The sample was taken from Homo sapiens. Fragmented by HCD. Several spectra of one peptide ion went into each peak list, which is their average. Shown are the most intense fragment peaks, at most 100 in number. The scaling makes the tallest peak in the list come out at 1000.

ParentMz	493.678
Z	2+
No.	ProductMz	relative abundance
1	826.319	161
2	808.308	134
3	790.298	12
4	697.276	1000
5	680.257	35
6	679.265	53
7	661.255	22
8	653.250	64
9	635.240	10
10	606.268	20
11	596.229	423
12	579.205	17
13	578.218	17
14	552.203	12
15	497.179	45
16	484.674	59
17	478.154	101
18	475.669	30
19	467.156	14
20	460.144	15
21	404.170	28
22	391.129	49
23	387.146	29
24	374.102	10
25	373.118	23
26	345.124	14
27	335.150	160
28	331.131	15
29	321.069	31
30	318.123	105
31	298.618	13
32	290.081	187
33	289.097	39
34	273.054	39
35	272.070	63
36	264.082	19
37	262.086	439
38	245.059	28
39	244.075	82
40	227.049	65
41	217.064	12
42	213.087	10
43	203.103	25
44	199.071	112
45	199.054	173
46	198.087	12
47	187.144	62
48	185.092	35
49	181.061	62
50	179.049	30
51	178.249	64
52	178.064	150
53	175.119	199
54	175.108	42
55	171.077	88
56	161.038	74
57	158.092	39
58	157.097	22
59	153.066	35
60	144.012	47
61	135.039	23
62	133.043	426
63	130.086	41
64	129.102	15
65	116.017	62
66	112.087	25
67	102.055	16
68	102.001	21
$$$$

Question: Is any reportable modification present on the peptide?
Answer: Yes, the peptide is modified: carbamidomethylation on C1, carbamidomethylation on C5 and carbamidomethylation on C6.

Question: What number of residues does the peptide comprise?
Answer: Residue count: 7.

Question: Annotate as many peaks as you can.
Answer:
y1 +R	175.119
y2 +C[Carbamidomethyl]	335.150
y4 +TC[Carbamidomethyl]	596.229
y4^2	298.618
y5 +T	697.276
y6 +E	826.319
b2 +C[Carbamidomethyl]E	290.081
b3 +T	391.129
y1-NH3	158.092
y2-NH3	318.123
y3-NH3	478.154
y4-H2O	578.218
y4-NH3	579.205
y5-H2O	679.265
y6-H2O	808.308
b2-H2O	272.070
b3-H2O	373.118
a1	133.043
a2	262.086
precursor-H2O^2	484.674
internal TT-CO	175.108
internal TT-H2O	185.092
internal TT	203.103
internal C[Carbamidomethyl]C[Carbamidomethyl]	321.069
imm. E	102.055
imm. R-NH3	112.087
y5-H2O 13C	680.257

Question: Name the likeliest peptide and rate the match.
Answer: C[Carbamidomethyl]ETTC[Carbamidomethyl]C[Carbamidomethyl]R
P(correct): 0.99

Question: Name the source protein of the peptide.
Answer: Keratin-associated protein 9-3 (KRTAP9-3, Q9BYQ3), residues 135 to 141; the same sequence is also encoded elsewhere (other genes: 6).

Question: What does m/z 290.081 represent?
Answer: The ion at m/z 290.081 is b2, corresponding to the first 2 residues (CE), charge 1+.